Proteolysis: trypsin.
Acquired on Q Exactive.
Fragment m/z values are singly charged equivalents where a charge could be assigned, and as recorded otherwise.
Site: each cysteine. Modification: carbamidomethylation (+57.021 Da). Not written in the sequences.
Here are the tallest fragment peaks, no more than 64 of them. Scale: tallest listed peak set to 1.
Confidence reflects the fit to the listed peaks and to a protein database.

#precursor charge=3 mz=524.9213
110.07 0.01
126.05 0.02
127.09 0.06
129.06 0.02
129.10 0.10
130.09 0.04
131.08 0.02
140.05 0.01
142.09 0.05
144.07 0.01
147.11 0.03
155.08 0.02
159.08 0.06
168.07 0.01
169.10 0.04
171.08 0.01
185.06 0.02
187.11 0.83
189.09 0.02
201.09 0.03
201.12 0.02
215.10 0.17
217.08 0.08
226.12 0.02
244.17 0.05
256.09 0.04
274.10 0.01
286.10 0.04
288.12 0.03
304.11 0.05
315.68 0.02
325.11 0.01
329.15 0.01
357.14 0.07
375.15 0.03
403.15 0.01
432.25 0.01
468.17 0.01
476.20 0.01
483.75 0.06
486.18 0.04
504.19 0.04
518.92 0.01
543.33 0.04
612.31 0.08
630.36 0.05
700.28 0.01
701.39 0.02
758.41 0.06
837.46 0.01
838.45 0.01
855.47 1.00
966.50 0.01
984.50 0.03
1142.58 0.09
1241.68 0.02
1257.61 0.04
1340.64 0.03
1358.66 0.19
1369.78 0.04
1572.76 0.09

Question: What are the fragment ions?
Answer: 147.11 y1 +K, 244.17 y2 +P, 543.33 y5 +GNK, 630.36 y6 +S, 315.68 y6^2+, 701.39 y7 +A, 758.41 y8 +G, 855.47 y9 +P, 984.50 y10 +E, 1142.58 y12 +SA, 1257.61 y13 +D, 1358.66 y14 +T, 215.10 b2 +DV, 129.10 y1-H2O, 130.09 y1-NH3, 837.46 y9-H2O, 838.45 y9-NH3, 966.50 y10-H2O, 483.75 y10-H2O^2+, 1340.64 y14-H2O, 700.28 b7-H2O, 187.11 a2, 518.92 precursor-H2O^3+, 127.09 int(PG-CO), 131.08 int(SA-CO), 155.08 int(PG), 159.08 int(SA), 189.09 int(TD-CO), 201.09 int(AE), 201.12 int(VT), 217.08 int(TD), 226.12 int(PGA), 256.09 int(DSA-H2O), 274.10 int(DSA), 286.10 int(TDS-H2O), 288.12 int(SAE), 304.11 int(TDS), 375.15 int(TDSA), 403.15 int(DSAE)

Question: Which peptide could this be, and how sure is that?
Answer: DVTDSAEPGASGNKPK (very strong)